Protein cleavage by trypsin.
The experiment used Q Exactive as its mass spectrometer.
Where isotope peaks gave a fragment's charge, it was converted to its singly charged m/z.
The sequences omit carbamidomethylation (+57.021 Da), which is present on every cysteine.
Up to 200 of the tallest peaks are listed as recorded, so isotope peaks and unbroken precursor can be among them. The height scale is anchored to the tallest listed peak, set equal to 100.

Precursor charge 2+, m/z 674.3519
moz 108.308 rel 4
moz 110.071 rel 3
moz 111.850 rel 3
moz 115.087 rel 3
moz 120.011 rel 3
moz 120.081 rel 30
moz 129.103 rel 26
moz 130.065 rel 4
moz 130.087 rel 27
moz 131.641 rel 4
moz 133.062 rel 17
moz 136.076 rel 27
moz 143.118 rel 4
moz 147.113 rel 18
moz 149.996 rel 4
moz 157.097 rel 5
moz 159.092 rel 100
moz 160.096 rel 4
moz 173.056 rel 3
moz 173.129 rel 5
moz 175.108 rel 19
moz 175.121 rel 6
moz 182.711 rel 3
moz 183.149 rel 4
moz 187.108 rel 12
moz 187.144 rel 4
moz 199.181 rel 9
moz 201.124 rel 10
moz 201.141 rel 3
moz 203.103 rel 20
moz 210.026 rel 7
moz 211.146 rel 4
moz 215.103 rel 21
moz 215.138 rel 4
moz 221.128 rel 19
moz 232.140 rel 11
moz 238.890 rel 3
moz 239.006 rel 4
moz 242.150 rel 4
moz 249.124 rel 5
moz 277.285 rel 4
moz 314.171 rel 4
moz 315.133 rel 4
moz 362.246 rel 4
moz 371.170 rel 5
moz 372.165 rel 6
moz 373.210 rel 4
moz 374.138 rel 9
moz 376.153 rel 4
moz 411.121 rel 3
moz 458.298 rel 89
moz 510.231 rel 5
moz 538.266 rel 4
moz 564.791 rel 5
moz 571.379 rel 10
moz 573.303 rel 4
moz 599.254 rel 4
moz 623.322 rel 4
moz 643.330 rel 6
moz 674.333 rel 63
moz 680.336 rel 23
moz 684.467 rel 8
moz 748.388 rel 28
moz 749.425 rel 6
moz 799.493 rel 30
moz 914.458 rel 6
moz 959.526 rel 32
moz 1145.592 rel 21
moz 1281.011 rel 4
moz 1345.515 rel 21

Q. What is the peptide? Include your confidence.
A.
1. TTWCDLLPTLK (very high)

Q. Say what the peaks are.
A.
159.092: imm(W)
458.298: y4
959.526: y8
799.493: y7
130.087: y1-NH3
129.103: y1-H2O
1145.592: y9
203.103: b2
175.108: a2
147.113: y1
571.379: y5
684.467: y6
564.791: y9-NH3²⁺
371.170: b3-H2O
573.303: y9²⁺
187.144: internal-TL-CO
160.096: imm(W) M+1
211.146: internal-LP
183.149: internal-LP-CO
215.138: internal-TL

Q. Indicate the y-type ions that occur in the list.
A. y1, y4, y5, y6, y7, y8 and y9.

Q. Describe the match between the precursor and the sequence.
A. The calculated m/z is 674.3525, so the error is -0.9 ppm.

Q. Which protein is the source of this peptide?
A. Uncharacterized protein (Tb11.01.2550, Q383K1), residues 75 to 85.